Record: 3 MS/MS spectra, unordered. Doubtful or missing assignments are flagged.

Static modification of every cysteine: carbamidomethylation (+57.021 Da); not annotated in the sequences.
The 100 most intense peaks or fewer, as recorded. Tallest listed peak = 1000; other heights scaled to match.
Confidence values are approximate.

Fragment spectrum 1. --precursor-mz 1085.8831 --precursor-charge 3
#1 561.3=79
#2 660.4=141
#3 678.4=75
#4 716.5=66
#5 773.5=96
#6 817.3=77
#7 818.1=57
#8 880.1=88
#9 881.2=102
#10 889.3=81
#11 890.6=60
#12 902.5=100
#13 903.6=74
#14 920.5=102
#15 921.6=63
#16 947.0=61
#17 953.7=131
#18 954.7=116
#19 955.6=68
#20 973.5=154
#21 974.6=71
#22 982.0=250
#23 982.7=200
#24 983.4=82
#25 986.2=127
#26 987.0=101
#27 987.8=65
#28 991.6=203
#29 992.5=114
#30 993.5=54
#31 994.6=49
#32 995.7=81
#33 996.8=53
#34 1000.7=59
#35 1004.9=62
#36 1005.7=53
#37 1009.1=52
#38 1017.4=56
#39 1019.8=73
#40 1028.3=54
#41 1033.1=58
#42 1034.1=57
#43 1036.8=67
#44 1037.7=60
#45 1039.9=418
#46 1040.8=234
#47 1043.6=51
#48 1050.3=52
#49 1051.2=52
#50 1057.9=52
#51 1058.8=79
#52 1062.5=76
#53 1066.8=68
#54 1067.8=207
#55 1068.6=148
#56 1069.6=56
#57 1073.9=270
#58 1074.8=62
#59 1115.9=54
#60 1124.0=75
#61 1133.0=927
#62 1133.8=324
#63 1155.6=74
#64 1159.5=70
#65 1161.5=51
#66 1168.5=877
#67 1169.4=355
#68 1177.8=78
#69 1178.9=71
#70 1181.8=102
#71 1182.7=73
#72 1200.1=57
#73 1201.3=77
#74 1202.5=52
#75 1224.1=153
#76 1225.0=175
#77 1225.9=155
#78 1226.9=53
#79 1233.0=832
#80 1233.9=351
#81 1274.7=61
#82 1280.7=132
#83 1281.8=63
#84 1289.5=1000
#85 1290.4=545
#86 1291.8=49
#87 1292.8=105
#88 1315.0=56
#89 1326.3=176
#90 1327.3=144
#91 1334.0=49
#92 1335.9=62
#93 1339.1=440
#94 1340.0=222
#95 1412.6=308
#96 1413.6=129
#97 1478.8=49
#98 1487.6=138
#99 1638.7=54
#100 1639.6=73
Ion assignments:
| m/z | ion |
|---|---|
| 561.3 | b6-H2O |
| 660.4 | b7-H2O |
| 678.4 | b7 |
| 880.1 | y17-H2O++ |
| 889.3 | y17++ |
| 902.5 | b9-H2O |
| 903.6 | b9-H2O M+1 |
| 920.5 | b9 |
| 921.6 | b9 M+1 |
| 953.7 | y18++ or y9 |
| 982.0 | y19++ |
| 991.6 | b10 |
| 992.5 | b10 M+1 |
| 1039.9 | y20++ |
| 1133.0 | y21++ |
| 1168.5 | y22++ |
| 1181.8 | y11 |
| 1182.7 | y11 M+1 |
| 1233.0 | y23++ |
| 1280.7 | y12 |
| 1281.8 | y12 M+1 |
| 1289.5 | y24++ |
| 1292.8 | b12 |
| 1339.1 | y25++ |
| 1412.6 | y26++ |
| 1478.8 | b14 |
Best hit: SGGTEFVLEAWDGEAAQLLVLDGHTVVVEGR isolated at M+1
Estimated probability: 75%
Other possibilities: SGGTEFVLEAWDGEAAQ[+0.9840]LLVLDGHTVVVEGR (15%)
Deamidation and a 13C precursor both add about 1 Da.
Species: Chlamydomonas reinhardtii

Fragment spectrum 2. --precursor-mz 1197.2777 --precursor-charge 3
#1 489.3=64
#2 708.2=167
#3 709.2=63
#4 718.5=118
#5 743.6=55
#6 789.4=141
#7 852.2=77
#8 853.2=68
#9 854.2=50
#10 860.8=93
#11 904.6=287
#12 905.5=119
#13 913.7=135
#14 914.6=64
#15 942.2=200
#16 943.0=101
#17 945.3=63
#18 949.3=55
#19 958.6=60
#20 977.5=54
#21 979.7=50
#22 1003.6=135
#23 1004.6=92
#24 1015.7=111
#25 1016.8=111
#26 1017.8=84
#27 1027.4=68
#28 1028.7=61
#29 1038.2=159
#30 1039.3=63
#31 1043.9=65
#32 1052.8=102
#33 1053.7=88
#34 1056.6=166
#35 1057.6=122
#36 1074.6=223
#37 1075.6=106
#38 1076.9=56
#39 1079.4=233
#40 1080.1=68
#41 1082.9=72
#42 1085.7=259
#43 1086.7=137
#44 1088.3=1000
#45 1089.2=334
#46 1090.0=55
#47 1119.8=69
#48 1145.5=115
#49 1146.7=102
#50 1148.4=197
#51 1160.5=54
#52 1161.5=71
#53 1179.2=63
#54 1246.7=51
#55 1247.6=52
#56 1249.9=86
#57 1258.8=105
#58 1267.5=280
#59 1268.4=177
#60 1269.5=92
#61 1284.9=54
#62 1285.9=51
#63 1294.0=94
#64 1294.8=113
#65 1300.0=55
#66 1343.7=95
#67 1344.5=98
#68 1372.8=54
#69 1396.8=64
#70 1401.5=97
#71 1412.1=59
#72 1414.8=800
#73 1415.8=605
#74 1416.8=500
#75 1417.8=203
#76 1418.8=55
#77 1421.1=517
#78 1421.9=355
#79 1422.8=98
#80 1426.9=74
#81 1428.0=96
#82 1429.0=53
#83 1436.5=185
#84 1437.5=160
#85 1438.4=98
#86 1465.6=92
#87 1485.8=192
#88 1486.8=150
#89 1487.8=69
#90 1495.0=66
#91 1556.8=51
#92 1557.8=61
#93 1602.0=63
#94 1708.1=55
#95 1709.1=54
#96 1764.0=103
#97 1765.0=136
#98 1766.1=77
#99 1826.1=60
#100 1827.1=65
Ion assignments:
| m/z | ion |
|---|---|
| 489.3 | y5 |
| 708.2 | y16++ |
| 718.5 | y8 |
| 743.6 | y17++ |
| 789.4 | y9 |
| 904.6 | y10 |
| 905.5 | y10 M+1 |
| 913.7 | y21++ |
| 949.3 | y22++ |
| 1003.6 | y11 |
| 1004.6 | y11 M+1 |
| 1052.8 | b21++ |
| 1056.6 | b9 |
| 1074.6 | y12 |
| 1075.6 | y12 M+1 |
| 1079.4 | b22-H2O++ |
| 1088.3 | b22++ |
| 1145.5 | y13 |
| 1246.7 | y14 |
| 1267.5 | y29++ |
| 1284.9 | b27-H2O++ |
| 1294.0 | b27++ |
| 1343.7 | b28++ |
| 1396.8 | y16-H2O |
| 1414.8 | y16 |
| 1415.8 | y16 M+1 |
| 1421.1 | y32++ |
| 1436.5 | b30++ |
| 1485.8 | y17 |
| 1486.8 | y17 M+1 |
| 1556.8 | y18 |
| 1557.8 | y18 M+1 |
| 1708.1 | b37++ |
| 1764.0 | b17 |
| 1765.0 | b17 M+1 |
| 1826.1 | y21 |
| 1827.1 | y21 M+1 |
Best hit: TLEEEFPPLPGSKPVAAPATAAPATAAVDAGGDTGGVR isolated at M+1
Estimated probability: 99%
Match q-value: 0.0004
Species: Chlamydomonas reinhardtii

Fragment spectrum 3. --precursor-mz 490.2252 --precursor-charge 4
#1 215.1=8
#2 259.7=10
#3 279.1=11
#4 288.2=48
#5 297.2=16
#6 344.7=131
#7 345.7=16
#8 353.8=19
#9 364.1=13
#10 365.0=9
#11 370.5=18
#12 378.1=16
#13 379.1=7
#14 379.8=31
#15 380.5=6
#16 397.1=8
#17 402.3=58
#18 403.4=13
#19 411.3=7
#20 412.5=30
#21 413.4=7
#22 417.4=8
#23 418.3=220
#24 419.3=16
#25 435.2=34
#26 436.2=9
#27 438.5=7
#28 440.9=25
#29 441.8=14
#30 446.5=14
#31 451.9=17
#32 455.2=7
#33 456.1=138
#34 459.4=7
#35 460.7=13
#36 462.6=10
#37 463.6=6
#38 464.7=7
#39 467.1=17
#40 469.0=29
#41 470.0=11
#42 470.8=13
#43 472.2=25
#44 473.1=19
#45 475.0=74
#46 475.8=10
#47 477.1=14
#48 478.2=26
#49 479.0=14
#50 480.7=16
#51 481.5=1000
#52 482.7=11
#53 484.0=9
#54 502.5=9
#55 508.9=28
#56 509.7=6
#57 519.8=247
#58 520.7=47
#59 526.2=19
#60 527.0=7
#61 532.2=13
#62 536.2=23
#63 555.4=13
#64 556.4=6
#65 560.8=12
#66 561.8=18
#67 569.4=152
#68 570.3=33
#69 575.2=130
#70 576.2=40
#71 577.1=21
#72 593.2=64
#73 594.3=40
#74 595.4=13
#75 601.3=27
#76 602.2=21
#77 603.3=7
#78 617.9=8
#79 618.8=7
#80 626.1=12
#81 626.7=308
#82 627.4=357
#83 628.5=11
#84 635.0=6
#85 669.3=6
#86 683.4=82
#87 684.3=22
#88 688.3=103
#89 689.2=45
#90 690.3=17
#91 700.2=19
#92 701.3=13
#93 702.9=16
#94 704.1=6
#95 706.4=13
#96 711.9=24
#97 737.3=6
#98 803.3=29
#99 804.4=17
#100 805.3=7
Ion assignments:
| m/z | ion |
|---|---|
| 418.3 | b12+++ or y4-NH3 |
| 435.2 | y4 |
| 436.2 | y4 M+1 |
| 456.1 | b13+++ |
| 519.8 | b10++ |
| 536.2 | y5 |
| 569.4 | b11++ |
| 575.2 | y11++ or y6-H2O |
| 593.2 | y6 |
| 626.7 | b12++ |
| 683.4 | b13++ |
| 688.3 | y7-H2O |
| 689.2 | y7-H2O M+1 |
| 711.9 | b14++ |
| 803.3 | y8-H2O |
| 804.4 | y8-H2O M+1 |
Best hit: TGVHHYGGNN[+0.9840]VDLGTACGK
Estimated probability: 50%
Other possibilities: TGVHHYGGN[+0.9840]NVDLGTACGK (40%)
Positional isomers that this scan does not fully resolve.
Species: Chlamydomonas reinhardtii

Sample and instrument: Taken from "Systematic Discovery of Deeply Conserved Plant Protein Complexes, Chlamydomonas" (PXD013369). Taxon: Chlamydomonas reinhardtii. Proteolytic enzyme: trypsin. Expect fragment mass errors of up to 0.5 m/z.